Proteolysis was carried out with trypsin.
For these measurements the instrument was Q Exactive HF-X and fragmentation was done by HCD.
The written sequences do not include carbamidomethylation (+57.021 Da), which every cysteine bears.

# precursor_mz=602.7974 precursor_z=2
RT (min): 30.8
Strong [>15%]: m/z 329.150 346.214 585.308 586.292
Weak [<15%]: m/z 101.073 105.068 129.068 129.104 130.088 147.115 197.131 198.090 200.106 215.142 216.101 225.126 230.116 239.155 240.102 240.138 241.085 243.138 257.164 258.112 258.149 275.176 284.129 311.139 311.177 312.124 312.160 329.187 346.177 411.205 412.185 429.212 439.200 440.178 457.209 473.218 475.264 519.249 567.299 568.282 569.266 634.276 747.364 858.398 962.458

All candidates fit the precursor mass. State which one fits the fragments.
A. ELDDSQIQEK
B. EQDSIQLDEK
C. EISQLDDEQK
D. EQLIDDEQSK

The answer is C.

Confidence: 0.99
Labelled peaks:
mz,ion
101.073,imm. Q
129.104,y_1-H2O
130.088,y_1-NH3
147.115,y_1
215.142,a_2
225.126,b_2-H2O
243.138,b_2
257.164,y_2-H2O
258.149,y_2-NH3
275.176,y_2
312.160,b_3-H2O
429.212,y_7-H2O 2+
473.218,y_8-NH3 2+
519.249,y_4
634.276,y_5
747.364,y_6
858.398,y_7-NH3
962.458,y_8